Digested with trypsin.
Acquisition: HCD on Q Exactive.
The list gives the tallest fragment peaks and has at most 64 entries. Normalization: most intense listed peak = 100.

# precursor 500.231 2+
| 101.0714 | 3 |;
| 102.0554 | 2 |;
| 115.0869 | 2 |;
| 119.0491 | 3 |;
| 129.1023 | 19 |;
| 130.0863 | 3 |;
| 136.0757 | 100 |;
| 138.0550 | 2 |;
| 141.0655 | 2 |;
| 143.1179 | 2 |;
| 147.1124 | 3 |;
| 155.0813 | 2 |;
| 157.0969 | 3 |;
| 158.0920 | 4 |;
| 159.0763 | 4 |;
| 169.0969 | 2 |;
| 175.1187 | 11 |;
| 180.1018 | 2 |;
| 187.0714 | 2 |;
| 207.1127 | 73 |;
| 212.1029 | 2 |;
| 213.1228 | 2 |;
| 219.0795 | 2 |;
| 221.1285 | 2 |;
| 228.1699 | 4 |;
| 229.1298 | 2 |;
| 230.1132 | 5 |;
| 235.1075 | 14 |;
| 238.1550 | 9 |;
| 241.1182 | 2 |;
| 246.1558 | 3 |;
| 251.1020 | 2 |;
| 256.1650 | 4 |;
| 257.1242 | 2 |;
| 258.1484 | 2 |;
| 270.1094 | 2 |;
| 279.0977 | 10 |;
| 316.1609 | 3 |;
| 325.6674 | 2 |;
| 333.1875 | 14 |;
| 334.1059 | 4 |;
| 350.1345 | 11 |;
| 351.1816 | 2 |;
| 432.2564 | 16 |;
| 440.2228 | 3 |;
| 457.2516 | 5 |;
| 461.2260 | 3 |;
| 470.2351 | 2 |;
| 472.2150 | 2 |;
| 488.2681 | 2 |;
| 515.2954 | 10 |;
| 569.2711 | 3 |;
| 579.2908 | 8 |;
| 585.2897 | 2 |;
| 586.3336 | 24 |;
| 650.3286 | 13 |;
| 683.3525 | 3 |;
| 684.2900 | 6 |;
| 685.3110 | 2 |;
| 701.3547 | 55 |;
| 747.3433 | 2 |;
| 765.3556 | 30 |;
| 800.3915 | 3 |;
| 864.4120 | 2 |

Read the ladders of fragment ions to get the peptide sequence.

The precursor at m/z 500.231, charge 2+, has a neutral mass of 998.447 Da.

y ladder as read from the C-terminus, with water plus a proton (19.018) as the base:
y1 175.1187: +156.1009 = R
y2 246.1558: +71.0371 = A
y3 333.1875: +87.0317 = S
y4 432.2564: +99.0689 = V
y5 579.2908: +147.0344 = M(+15.99)
y6 650.3286: +71.0378 = A
y7 765.3556: +115.0270 = D
From the last y ion up to MH+: 234.10 = a gap that fits A + Y, or F + S, or H + P (order open)

We read the b series from the N-terminus, starting from a proton (1.007):
b2 235.1075: +234.1002 = a gap that fits A + Y, or F + S, or H + P (order open)
b3 350.1345: +115.0270 = D

Sequence with mass gaps: <234.1002>DAM[Oxidation]VSAR.

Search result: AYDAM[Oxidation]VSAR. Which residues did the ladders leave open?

234.1002 Da is AY, whose residues add up to 234.100.
Whole peptide: calculated 998.449 Da, measured 998.447.

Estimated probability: 0.99
Explained peaks:
136.0757,imm Y
207.1127,a_2
701.3547,y_7-CH4SO
765.3556,y_7
586.3336,y_6-CH4SO
432.2564,y_4
333.1875,y_3
235.1075,b_2
650.3286,y_6
350.1345,b_3
175.1187,y_1
279.0977,internal-YD
515.2954,y_5-CH4SO
579.2908,y_5
159.0763,internal-SA
158.0920,y_1-NH3
334.1059,internal-DAM[Oxidation]
316.1609,y_3-NH3
246.1558,y_2
187.0714,internal-DA
251.1020,internal-YD-CO
747.3433,y_7-H2O
325.6674,y_6²⁺
229.1298,y_2-NH3
219.0795,internal-AM[Oxidation]
141.0655,internal-SA-H2O